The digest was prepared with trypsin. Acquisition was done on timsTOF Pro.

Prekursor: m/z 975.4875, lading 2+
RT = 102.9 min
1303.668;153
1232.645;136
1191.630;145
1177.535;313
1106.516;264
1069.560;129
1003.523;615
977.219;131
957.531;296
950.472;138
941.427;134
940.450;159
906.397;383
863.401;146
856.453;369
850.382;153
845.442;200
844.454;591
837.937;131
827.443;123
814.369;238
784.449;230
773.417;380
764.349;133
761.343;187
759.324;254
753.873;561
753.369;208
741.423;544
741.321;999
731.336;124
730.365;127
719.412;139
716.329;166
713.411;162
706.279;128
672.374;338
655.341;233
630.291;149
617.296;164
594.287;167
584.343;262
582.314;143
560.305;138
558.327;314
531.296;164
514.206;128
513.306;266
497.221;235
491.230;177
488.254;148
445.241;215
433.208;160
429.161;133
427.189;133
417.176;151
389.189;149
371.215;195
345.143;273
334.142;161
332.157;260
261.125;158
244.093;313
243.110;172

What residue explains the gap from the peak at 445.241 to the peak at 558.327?
Gap of 113.086 observed, consistent with residue mass 113.084 for leucine or isoleucine (L/I).

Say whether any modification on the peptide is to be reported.
Nope.

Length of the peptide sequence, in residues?
The peptide is 17 residues long.

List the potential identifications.
EWTNEVFSLATNLLAQN
Reliability: 0.99
Alternative assignments: -

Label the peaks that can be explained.
y2-H2O 243.110 | y2-NH3 244.093 | y3 332.157 | internal TNE 345.143 | a3 389.189 | b3 417.176 | y4 445.241 | y5 558.327 | y6-NH3 655.341 | y6 672.374 | a6 731.336 | b6-H2O 741.321 | b6 759.324 | y7 773.417 | y8 844.454 | b7 906.397 | y9 957.531 | b9 1106.516 | b10 1177.535 | y11 1191.630